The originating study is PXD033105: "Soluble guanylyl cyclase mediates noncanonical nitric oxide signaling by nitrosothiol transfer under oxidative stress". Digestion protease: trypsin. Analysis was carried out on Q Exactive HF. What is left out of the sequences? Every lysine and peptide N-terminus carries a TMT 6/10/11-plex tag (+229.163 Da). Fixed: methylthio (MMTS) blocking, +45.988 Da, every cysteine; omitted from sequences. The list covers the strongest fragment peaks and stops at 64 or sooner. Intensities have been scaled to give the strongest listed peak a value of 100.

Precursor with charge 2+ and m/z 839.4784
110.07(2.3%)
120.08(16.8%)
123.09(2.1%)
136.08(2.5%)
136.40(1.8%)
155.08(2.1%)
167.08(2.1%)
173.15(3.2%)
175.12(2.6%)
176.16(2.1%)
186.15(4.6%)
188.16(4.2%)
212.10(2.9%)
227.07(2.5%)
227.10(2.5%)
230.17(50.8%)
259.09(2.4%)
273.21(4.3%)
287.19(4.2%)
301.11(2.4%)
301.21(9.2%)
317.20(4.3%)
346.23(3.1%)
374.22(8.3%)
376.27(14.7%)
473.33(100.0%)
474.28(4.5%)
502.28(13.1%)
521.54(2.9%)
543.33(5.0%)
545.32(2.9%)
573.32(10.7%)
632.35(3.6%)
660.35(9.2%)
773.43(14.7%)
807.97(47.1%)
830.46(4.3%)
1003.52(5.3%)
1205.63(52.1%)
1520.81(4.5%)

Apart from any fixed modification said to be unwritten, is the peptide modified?
None.

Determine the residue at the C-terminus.
Lysine, i.e. K.

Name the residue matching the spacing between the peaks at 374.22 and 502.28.
Observed 128.06, residue mass 128.06, matched to glutamine (Q).

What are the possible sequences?
GSQASLGFLDPK
Conf.: 0.99

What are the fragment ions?
120.08 -> imm. F, 230.17 -> whole tag, 287.19 -> b1, 346.23 -> a2, 374.22 -> b2, 376.27 -> y1, 473.33 -> y2, 474.28 -> a3, 502.28 -> b3, 545.32 -> a4, 573.32 -> b4, 632.35 -> a5, 660.35 -> b5, 773.43 -> b6, 1205.63 -> b10

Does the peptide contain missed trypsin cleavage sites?
No, none.

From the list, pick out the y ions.
y1 and y2.